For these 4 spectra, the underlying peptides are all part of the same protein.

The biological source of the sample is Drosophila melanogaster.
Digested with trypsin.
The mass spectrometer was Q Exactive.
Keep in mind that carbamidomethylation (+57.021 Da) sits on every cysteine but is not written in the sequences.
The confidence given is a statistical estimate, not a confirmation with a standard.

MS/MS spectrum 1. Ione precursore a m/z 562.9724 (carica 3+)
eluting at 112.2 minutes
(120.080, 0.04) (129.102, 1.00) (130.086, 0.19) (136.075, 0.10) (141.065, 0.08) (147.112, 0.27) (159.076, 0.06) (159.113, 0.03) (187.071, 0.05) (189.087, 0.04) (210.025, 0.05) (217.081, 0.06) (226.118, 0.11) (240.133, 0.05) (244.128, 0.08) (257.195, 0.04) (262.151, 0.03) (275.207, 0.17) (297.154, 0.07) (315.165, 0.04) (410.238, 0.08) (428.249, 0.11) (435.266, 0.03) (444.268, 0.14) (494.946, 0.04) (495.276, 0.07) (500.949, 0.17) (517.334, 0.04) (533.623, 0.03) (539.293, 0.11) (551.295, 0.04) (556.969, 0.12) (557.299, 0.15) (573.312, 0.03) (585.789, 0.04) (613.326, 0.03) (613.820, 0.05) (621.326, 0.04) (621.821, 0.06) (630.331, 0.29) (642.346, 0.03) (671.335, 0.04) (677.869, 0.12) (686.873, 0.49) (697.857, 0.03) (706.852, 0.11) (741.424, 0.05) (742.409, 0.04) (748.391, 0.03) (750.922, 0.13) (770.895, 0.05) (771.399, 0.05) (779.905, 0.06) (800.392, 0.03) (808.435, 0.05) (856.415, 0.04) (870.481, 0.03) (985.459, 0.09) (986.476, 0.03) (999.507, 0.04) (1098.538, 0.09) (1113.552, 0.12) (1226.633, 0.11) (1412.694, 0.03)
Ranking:
#1 ADKLNEEVRDLEKK - 0.99
Ion assignments:
(120.080, 0.04) [unassigned] (129.102, 1.00) [y1-H2O] (130.086, 0.19) [y1-NH3] (136.075, 0.10) [unassigned] (141.065, 0.08) [unassigned] (147.112, 0.27) [y1] (159.076, 0.06) [a2] (159.113, 0.03) [unassigned] (187.071, 0.05) [b2] (189.087, 0.04) [unassigned] (210.025, 0.05) [unassigned] (217.081, 0.06) [unassigned] (226.118, 0.11) [unassigned] (240.133, 0.05) [unassigned] (244.128, 0.08) [internal DK] (257.195, 0.04) [y2-H2O] (262.151, 0.03) [unassigned] (275.207, 0.17) [y2] (297.154, 0.07) [b3-H2O] (315.165, 0.04) [b3] (410.238, 0.08) [b4-H2O] (428.249, 0.11) [b4] (435.266, 0.03) [y7-H2O^2+] (444.268, 0.14) [y7^2+] (494.946, 0.04) [unassigned] (495.276, 0.07) [unassigned] (500.949, 0.17) [y12^3+] (517.334, 0.04) [y4] (533.623, 0.03) [unassigned] (539.293, 0.11) [y13^3+] (551.295, 0.04) [unassigned] (556.969, 0.12) [precursor-H2O^3+] (557.299, 0.15) [precursor-NH3^3+] (573.312, 0.03) [y9^2+] (585.789, 0.04) [b10^2+] (613.326, 0.03) [unassigned] (613.820, 0.05) [unassigned] (621.326, 0.04) [y10-H2O^2+] (621.821, 0.06) [y10-NH3^2+] (630.331, 0.29) [y10^2+] (642.346, 0.03) [unassigned] (671.335, 0.04) [b6] (677.869, 0.12) [y11-H2O^2+] (686.873, 0.49) [y11^2+] (697.857, 0.03) [unassigned] (706.852, 0.11) [b12^2+] (741.424, 0.05) [unassigned] (742.409, 0.04) [y12-NH3^2+] (748.391, 0.03) [unassigned] (750.922, 0.13) [y12^2+] (770.895, 0.05) [b13^2+] (771.399, 0.05) [b13^2+ 13C] (779.905, 0.06) [unassigned] (800.392, 0.03) [unassigned] (808.435, 0.05) [y13^2+] (856.415, 0.04) [unassigned] (870.481, 0.03) [unassigned] (985.459, 0.09) [unassigned] (986.476, 0.03) [unassigned] (999.507, 0.04) [unassigned] (1098.538, 0.09) [unassigned] (1113.552, 0.12) [unassigned] (1226.633, 0.11) [unassigned] (1412.694, 0.03) [b12]

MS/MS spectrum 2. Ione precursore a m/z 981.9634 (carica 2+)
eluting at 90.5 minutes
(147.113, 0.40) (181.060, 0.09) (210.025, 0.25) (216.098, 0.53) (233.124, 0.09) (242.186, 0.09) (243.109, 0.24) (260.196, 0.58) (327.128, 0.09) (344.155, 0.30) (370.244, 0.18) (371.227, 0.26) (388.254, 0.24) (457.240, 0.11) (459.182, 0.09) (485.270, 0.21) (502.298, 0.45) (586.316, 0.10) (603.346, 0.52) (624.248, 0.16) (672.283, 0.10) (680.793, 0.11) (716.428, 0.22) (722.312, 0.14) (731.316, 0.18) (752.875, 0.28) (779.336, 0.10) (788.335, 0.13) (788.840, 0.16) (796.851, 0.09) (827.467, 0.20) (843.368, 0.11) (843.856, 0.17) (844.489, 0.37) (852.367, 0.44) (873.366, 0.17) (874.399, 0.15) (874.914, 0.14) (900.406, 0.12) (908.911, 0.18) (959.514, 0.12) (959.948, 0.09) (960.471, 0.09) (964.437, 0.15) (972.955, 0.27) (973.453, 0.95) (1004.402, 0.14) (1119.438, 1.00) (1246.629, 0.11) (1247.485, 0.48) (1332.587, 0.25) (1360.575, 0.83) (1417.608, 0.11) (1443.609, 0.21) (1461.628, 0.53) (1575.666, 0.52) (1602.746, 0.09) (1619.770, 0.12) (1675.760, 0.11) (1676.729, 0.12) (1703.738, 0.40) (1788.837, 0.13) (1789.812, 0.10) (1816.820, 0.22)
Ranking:
#1 SQQDEERMDQLTNQLK - 0.99
Ion assignments:
(147.113, 0.40) [y1] (181.060, 0.09) [unassigned] (210.025, 0.25) [unassigned] (216.098, 0.53) [b2] (233.124, 0.09) [unassigned] (242.186, 0.09) [y2-H2O] (243.109, 0.24) [internal NQ] (260.196, 0.58) [y2] (327.128, 0.09) [b3-NH3] (344.155, 0.30) [b3] (370.244, 0.18) [y3-H2O] (371.227, 0.26) [y3-NH3] (388.254, 0.24) [y3] (457.240, 0.11) [internal QLTN] (459.182, 0.09) [b4] (485.270, 0.21) [y4-NH3] (502.298, 0.45) [y4] (586.316, 0.10) [y5-NH3] (603.346, 0.52) [y5] (624.248, 0.16) [b10^2+] (672.283, 0.10) [b11-NH3^2+] (680.793, 0.11) [b11^2+] (716.428, 0.22) [y6] (722.312, 0.14) [b12-H2O^2+] (731.316, 0.18) [b12^2+] (752.875, 0.28) [y12^2+] (779.336, 0.10) [b13-H2O^2+] (788.335, 0.13) [b13^2+] (788.840, 0.16) [b13^2+ 13C] (796.851, 0.09) [unassigned] (827.467, 0.20) [y7-NH3] (843.368, 0.11) [b14-H2O^2+] (843.856, 0.17) [b14-NH3^2+] (844.489, 0.37) [y7] (852.367, 0.44) [b14^2+] (873.366, 0.17) [b7] (874.399, 0.15) [unassigned] (874.914, 0.14) [unassigned] (900.406, 0.12) [unassigned] (908.911, 0.18) [b15^2+] (959.514, 0.12) [y8] (959.948, 0.09) [unassigned] (960.471, 0.09) [unassigned] (964.437, 0.15) [unassigned] (972.955, 0.27) [precursor-H2O^2+] (973.453, 0.95) [precursor-NH3^2+] (1004.402, 0.14) [b8] (1119.438, 1.00) [b9] (1246.629, 0.11) [unassigned] (1247.485, 0.48) [b10] (1332.587, 0.25) [a11] (1360.575, 0.83) [b11] (1417.608, 0.11) [unassigned] (1443.609, 0.21) [b12-H2O] (1461.628, 0.53) [b12] (1575.666, 0.52) [b13] (1602.746, 0.09) [y13-NH3] (1619.770, 0.12) [y13] (1675.760, 0.11) [unassigned] (1676.729, 0.12) [unassigned] (1703.738, 0.40) [b14] (1788.837, 0.13) [unassigned] (1789.812, 0.10) [unassigned] (1816.820, 0.22) [b15]

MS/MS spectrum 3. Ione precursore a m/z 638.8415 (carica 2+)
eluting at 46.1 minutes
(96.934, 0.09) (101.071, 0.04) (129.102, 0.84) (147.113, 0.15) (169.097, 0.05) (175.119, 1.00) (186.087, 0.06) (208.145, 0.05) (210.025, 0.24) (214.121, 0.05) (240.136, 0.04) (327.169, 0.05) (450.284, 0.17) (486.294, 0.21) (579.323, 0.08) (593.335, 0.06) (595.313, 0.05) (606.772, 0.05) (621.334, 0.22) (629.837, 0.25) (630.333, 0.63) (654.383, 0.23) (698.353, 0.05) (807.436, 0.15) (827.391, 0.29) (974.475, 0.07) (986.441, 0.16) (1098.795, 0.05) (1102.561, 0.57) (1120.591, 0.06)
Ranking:
#1 ANQRVEEFKR - 0.99
Ion assignments:
(96.934, 0.09) [unassigned] (101.071, 0.04) [Imm-Q] (129.102, 0.84) [unassigned] (147.113, 0.15) [unassigned] (169.097, 0.05) [unassigned] (175.119, 1.00) [y1] (186.087, 0.06) [b2] (208.145, 0.05) [unassigned] (210.025, 0.24) [unassigned] (214.121, 0.05) [unassigned] (240.136, 0.04) [unassigned] (327.169, 0.05) [unassigned] (450.284, 0.17) [y3] (486.294, 0.21) [unassigned] (579.323, 0.08) [y4] (593.335, 0.06) [unassigned] (595.313, 0.05) [unassigned] (606.772, 0.05) [unassigned] (621.334, 0.22) [unassigned] (629.837, 0.25) [precursor-H2O^2+] (630.333, 0.63) [precursor-NH3^2+] (654.383, 0.23) [unassigned] (698.353, 0.05) [b6] (807.436, 0.15) [y6] (827.391, 0.29) [b7] (974.475, 0.07) [b8] (986.441, 0.16) [unassigned] (1098.795, 0.05) [unassigned] (1102.561, 0.57) [b9] (1120.591, 0.06) [unassigned]

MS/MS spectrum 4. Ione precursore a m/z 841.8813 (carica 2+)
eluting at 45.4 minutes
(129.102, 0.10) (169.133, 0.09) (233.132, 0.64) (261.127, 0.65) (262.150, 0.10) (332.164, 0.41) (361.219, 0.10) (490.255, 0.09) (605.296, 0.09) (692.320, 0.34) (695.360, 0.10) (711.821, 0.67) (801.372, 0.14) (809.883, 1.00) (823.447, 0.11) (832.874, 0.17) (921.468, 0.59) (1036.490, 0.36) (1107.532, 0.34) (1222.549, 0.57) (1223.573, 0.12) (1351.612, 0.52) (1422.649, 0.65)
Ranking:
#1 M[Oxidation]LAEDADTKSDEVSR - 0.99
Ion assignments:
(129.102, 0.10) [unassigned] (169.133, 0.09) [unassigned] (233.132, 0.64) [a2] (261.127, 0.65) [b2] (262.150, 0.10) [y2] (332.164, 0.41) [b3] (361.219, 0.10) [y3] (490.255, 0.09) [y4] (605.296, 0.09) [y5] (692.320, 0.34) [y6] (695.360, 0.10) [unassigned] (711.821, 0.67) [y13^2+] (801.372, 0.14) [unassigned] (809.883, 1.00) [precursor-CH4SO^2+] (823.447, 0.11) [unassigned] (832.874, 0.17) [precursor-H2O^2+] (921.468, 0.59) [y8] (1036.490, 0.36) [y9] (1107.532, 0.34) [y10] (1222.549, 0.57) [y11] (1223.573, 0.12) [unassigned] (1351.612, 0.52) [y12] (1422.649, 0.65) [y13]

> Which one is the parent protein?
Tropomyosin-2 (Tm2, P09491).

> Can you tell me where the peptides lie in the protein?
ADKLNEEVRDLEKK (36-49), SQQDEERMDQLTNQLK (134-149), MLAEDADTKSDEVSR (153-167), ANQRVEEFKR (214-223).

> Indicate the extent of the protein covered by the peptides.
covered=55; length=284 residues; coverage=19%